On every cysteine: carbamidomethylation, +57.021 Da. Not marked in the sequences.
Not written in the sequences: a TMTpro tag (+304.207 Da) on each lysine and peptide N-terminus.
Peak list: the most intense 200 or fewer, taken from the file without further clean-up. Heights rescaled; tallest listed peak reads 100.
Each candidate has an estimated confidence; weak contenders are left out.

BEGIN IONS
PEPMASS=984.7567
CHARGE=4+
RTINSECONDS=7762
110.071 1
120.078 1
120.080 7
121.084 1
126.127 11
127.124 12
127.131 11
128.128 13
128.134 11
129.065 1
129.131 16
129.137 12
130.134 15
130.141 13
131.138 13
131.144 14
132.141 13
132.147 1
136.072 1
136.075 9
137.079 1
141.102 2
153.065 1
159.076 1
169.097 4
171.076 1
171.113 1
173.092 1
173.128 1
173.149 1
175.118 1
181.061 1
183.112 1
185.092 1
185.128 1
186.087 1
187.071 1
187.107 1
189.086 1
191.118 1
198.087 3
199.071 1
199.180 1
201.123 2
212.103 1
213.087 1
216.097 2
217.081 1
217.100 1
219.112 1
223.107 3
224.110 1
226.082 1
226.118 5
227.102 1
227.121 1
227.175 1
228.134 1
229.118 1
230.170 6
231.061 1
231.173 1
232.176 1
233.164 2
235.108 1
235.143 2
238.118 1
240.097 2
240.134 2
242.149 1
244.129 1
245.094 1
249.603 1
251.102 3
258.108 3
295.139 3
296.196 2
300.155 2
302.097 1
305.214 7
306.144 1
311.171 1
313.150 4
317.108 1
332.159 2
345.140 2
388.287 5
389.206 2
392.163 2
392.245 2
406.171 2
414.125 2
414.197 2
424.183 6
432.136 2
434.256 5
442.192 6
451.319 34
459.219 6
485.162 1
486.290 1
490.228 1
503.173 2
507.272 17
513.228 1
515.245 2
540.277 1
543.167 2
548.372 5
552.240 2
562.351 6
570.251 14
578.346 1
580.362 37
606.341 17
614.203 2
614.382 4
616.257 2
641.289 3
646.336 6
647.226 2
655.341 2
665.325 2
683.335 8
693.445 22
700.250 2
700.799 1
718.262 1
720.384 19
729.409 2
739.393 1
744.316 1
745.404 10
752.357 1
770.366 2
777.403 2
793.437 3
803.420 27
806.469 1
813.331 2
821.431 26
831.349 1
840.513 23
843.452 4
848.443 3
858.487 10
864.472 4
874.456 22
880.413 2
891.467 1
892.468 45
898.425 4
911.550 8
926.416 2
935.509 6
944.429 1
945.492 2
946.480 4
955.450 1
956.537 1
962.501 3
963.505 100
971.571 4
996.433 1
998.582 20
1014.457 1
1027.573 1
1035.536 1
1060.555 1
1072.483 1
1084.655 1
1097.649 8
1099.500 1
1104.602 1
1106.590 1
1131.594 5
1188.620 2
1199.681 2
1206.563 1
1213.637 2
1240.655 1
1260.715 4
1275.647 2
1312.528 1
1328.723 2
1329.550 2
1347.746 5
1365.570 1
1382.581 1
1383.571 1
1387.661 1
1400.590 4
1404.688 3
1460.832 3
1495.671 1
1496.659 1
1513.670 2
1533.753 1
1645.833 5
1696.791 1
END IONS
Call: SDVNTAAPAGSEQLSQGGSDDALLSYVSAFIEK, 99%
Modified residues: only the fixed ones
Bond coverage: 23 of 32
Source protein: RAD50-interacting protein 1 (Rint1, Q8BZ36)
Location: 30-62
Organism: Mus musculus
Interpreted peaks: b7 = 963.505; b6 = 892.468; y2 = 580.362; y1 = 451.319; b5-H2O = 803.420; b5 = 821.431; y4 = 840.513; y3 = 693.445; b6-H2O = 874.456; y6 = 998.582; b4 = 720.384; b3 = 606.341; b2 = 507.272; reporter = 129.131; reporter = 130.134; PAGSEQ internal = 570.251; reporter = 131.144; reporter = 130.141; reporter = 128.128; reporter = 131.138; reporter = 132.141; reporter = 129.137; reporter = 127.124; reporter = 128.134; reporter = 127.131; reporter = 126.127; imm. Y = 136.075; y5 = 911.550; y7 = 1097.649; intact tag = 305.214; imm. F = 120.080; a7 = 935.509; PAGSE internal = 442.192; y2-H2O = 562.351; y9 = 1347.746; b9 = 1131.594; PAG internal = 226.118; b14 = 1645.833; PAGS internal = 313.150; a6 = 864.472; AP internal = 169.097; b7-NH3 = 946.480; y8 = 1260.715; NT-H2O internal = 198.087; b12 = 1404.688; SY internal = 251.102; EQ internal = 258.108; y10 = 1460.832; SY-CO internal = 223.107; a5 = 793.437; b1 = 392.245; AP-CO internal = 141.102; NT internal = 216.097; EQ-H2O internal = 240.097; b11 = 1275.647; DAL internal = 300.155; b7-H2O = 945.492; b10 = 1188.620; AAP internal = 240.134; LS internal = 201.123; SEQ internal = 345.140; SAF internal = 306.144; DDA internal = 302.097; a3 = 578.346; AAPA internal = 311.171; SE internal = 217.081; GGSD internal = 317.108; LS-H2O internal = 183.112; QL internal = 242.149; LL internal = 227.175; DA internal = 187.071; LS-CO internal = 173.128; LL-CO internal = 199.180; SE-H2O internal = 199.071; AL internal = 185.128; NT internal isotope = 217.100; TA internal = 173.092; reporter = 132.147; DD internal = 231.061; b8 = 1060.555; VS internal = 187.107; QG internal = 186.087; AF-CO internal = 191.118; AG internal = 129.065; imm. Y isotope = 137.079; b12-NH3 = 1387.661; AF internal = 219.112; SA internal = 159.076; TAA internal = 244.129; SE-CO internal = 189.086; imm. F isotope = 121.084; SY-CO internal isotope = 224.110; PAG internal isotope = 227.121

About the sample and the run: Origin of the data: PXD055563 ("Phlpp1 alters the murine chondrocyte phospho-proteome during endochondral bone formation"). organism=Mus musculus. Sample details: material: chondrocytes; extract: total protein (unenriched); fraction: 03. Digest: trypsin. Measurements were performed with Orbitrap Fusion Lumos as the instrument.